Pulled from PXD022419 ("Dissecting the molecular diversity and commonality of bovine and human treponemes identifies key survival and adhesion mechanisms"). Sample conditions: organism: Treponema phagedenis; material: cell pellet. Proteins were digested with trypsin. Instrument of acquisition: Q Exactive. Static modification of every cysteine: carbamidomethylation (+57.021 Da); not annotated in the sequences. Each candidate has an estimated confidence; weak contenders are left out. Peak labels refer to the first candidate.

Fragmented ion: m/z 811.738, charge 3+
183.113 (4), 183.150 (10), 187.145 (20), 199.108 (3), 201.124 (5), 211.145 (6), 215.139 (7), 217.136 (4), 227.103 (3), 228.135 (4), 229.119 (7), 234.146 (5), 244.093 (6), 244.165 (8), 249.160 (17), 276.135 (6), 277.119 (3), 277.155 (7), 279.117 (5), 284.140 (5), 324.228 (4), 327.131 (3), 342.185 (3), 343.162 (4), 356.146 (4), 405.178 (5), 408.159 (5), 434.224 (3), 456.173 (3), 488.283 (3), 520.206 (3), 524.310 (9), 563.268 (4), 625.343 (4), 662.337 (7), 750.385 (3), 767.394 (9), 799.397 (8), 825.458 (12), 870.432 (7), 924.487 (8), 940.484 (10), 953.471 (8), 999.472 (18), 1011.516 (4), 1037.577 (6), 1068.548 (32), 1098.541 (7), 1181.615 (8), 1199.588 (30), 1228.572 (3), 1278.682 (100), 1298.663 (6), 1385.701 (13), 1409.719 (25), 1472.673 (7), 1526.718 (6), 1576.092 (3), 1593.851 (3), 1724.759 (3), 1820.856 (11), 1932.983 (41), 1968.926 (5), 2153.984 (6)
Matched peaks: a2 201.12; b2 229.12; internal-GAD 244.09; internal-IMP 342.19; internal-FQE 405.18; internal-EFM 408.16; y4 488.28; internal-DFQE 520.21; y5 625.34; y7 825.46; y8 940.48; y9 1011.52; y10 1068.55; y12 1278.68; y13 1409.72
Rank 1: IDFQEFMIMPLGADSIHEAIR, 99%
PTMs: none
Elemental formula: C109H169N27O32S2
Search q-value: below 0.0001
Source protein: Enolase (eno, A0AAE6M6D2)
Residues: 160-180
Precursor neutral mass: 2432.192 Da
Order not shown by the fragments: I1-D2, F3-I8, P10-L11, S15-I16, E18-R21
Probable co-eluting peptide: LYENTQANLSVTVEAHVEAESK [z=3] - y2 234.15; b2 277.16; y4 434.22; y5 563.27; y6 662.34; y7 799.40; y8 870.43; y9 999.47; y10 1098.54; y11 1199.59; y12 1298.66